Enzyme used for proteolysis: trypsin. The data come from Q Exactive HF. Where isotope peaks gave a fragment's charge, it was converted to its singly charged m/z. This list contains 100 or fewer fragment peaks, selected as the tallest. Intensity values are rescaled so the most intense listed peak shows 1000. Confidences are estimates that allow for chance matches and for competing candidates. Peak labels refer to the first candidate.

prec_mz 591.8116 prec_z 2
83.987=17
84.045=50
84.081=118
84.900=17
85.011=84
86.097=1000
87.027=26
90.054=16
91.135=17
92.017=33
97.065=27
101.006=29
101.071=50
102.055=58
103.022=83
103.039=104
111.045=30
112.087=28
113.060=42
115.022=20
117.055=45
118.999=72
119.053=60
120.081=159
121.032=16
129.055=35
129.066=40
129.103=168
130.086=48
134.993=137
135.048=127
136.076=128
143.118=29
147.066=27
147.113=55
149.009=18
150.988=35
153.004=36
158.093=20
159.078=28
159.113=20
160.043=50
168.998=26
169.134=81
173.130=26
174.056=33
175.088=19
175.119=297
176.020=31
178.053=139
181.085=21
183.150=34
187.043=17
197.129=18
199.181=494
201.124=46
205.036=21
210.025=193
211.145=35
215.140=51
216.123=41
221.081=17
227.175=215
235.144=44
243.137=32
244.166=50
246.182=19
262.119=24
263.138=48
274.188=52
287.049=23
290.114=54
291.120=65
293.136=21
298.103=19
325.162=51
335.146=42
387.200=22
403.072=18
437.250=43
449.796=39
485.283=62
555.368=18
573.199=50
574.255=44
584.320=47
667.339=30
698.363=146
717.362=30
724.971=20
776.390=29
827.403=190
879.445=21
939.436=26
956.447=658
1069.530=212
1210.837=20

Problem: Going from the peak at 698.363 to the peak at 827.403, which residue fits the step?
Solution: A difference of 129.040 is observed; it matches glutamate (E), residue mass 129.043.

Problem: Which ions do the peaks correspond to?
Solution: {"175.119": "y1 +R", "274.188": "y2 +V", "437.250": "y3 +Y", "584.320": "y4 +F", "698.363": "y5 +N", "827.403": "y6 +E", "956.447": "y7 +E", "1069.530": "y8 +L", "227.175": "b2 +IL", "158.093": "y1-NH3", "199.181": "a2", "235.144": "YV-CO internal", "262.119": "NF internal", "263.138": "YV internal", "84.045": "immonium E-H2O", "86.097": "immonium L/I", "102.055": "immonium E", "112.087": "immonium R-NH3", "120.081": "immonium F", "136.076": "immonium Y"}

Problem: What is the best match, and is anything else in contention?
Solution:
1. ILEENFYVR, very strong, 99%

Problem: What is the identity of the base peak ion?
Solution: m/z: 86.097 | Ion: immonium L/I | Description: the immonium ion of leucine or isoleucine